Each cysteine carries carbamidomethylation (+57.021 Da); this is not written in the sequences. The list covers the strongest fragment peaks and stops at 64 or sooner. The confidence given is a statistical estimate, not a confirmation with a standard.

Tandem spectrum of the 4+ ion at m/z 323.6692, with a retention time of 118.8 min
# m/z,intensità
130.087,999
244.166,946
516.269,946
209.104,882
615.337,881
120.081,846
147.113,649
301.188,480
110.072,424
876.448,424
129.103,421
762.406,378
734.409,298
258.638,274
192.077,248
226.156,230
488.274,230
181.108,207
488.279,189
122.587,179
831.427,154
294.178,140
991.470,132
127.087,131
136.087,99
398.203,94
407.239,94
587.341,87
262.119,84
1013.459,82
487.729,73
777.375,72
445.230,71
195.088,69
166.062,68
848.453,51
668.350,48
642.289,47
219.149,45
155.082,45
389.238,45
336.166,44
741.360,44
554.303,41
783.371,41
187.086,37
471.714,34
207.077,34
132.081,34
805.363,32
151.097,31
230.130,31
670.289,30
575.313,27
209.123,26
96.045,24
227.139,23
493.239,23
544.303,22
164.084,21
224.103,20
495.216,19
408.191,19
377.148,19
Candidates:
1. AHLGHVFNDGPK (confident)
Share of listed intensity explained: 85%
Bond coverage: 8 of 11
Protein match: Peptide methionine sulfoxide reductase MsrA/MsrB (msrAB, O25011)
Organism: Helicobacter pylori
Neutral mass: 1290.648 Da
Residues whose order the peaks leave open: A1-H2, L3-H5
Marked peaks: 130.087: y1-NH3, 244.166: y2, 516.269: b5, 209.104: b2, 615.337: b6, 120.081: immonium F, 147.113: y1, 301.188: y3, 110.072: immonium H, 876.448: b8, 129.103: y1-H2O, 762.406: b7, 734.409: a7, 258.638: b5^2+, 226.156: y2-H2O, 488.274: a5, 181.108: a2, 122.587: y2^2+, 991.470: b9, 127.087: int(GP-CO), 398.203: y4-H2O, 407.239: int(LGHV), 587.341: a6, 262.119: int(FN), 487.729: b9-NH3^2+, 445.230: int(HLGH), 195.088: int(GH), 848.453: a8, 155.082: int(GP), 151.097: y3^2+, 227.139: y2-NH3, 377.148: int(FND)

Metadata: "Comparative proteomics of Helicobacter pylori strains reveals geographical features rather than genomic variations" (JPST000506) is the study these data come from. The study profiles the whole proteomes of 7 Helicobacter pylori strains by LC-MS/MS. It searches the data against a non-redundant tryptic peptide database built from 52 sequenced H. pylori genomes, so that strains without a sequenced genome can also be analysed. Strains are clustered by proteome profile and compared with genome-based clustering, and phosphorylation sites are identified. Sample conditions: organism: Helicobacter pylori. Proteolysis: trypsin.